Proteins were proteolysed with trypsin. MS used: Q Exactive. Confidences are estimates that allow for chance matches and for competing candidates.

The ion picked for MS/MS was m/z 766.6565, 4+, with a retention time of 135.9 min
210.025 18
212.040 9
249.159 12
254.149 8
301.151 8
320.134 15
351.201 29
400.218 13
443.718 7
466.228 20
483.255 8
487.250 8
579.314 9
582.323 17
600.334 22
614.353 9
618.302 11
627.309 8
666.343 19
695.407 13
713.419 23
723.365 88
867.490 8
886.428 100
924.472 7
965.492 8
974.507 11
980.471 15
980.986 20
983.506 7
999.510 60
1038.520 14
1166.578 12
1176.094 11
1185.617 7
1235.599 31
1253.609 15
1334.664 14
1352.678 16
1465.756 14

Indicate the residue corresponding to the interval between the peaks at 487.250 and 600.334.
With a residue mass of 113.084, leucine or isoleucine (L/I) matches the gap of 113.084.

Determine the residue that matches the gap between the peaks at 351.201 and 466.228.
The interval measures 115.027 and matches aspartate (D), residue mass 115.027.

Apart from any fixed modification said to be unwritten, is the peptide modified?
Negative.

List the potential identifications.
VTAQSIIPGILERDQEQSVIYGSIDFGK, probability 99%

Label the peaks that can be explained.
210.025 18 none
212.040 9 none
249.159 12 none
254.149 8 b(3)-H2O
301.151 8 int TAQ
320.134 15 none
351.201 29 y(3)
400.218 13 b(4)
443.718 7 y(8)^2
466.228 20 y(4)
483.255 8 none
487.250 8 b(5)
579.314 9 y(5)
582.323 17 b(6)-H2O
600.334 22 b(6)
614.353 9 none
618.302 11 none
627.309 8 none
666.343 19 y(6)
695.407 13 b(7)-H2O
713.419 23 b(7)
723.365 88 y(7)
867.490 8 b(9)
886.428 100 y(8)
924.472 7 none
965.492 8 none
974.507 11 b(18)-H2O^2
980.471 15 none
980.986 20 none
983.506 7 b(18)^2
999.510 60 y(9)
1038.520 14 none
1166.578 12 none
1176.094 11 y(21)^2
1185.617 7 y(11)
1235.599 31 none
1253.609 15 none
1334.664 14 none
1352.678 16 none
1465.756 14 none

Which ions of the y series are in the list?
y3, y4, y5, y6, y7, y8, y9, y11 and y21.

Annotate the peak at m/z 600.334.
The peak at m/z 600.334 belongs to b(6), i.e. the first 6 residues (VTAQSI), charge 1+.

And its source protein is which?
Clustered mitochondria protein homolog (CLUH, O75153, Homo sapiens), residues 482 to 509 (not unique: other genes encoding it, 1).

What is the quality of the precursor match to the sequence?
Compared with the calculated m/z (766.6554), the error amounts to +1.5 ppm.